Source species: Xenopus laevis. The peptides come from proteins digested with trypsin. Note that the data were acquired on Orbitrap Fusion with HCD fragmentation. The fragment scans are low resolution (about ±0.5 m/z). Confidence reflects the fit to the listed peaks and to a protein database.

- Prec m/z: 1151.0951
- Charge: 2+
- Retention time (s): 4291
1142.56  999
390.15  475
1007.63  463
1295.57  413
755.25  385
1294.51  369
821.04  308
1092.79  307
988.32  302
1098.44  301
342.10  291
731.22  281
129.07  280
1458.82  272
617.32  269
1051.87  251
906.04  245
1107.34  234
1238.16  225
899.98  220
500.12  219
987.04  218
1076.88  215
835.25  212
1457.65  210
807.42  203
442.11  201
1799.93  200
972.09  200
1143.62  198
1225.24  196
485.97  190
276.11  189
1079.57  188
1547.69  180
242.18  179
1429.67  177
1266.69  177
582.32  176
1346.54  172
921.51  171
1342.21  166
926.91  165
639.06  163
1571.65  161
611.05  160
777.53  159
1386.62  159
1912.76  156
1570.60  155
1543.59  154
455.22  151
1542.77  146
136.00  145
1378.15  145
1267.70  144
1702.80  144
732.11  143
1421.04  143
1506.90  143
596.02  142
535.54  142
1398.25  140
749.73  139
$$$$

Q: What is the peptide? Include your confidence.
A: [Acetyl]-SIQEVRPNNTIYINNLNEK
Probability correct: 99%

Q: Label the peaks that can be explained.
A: 276.11: y2 +EK | 390.15: y3 +N | 617.32: y5 +NL | 731.22: y6 +N | 1007.63: y8 +YI | 1702.80: y14 | 500.12: b4 | 755.25: b6 +VR | 1294.51: b11 | 1457.65: b12 +Y | 1570.60: b13 +I | 899.98: b15²⁺ +NN | 129.07: y1-H2O | 582.32: b5-NH3 | 835.25: b7-NH3 | 1429.67: a12 | 1542.77: a13 | 136.00: immonium Y | 732.11: y6+i | 1571.65: b13+i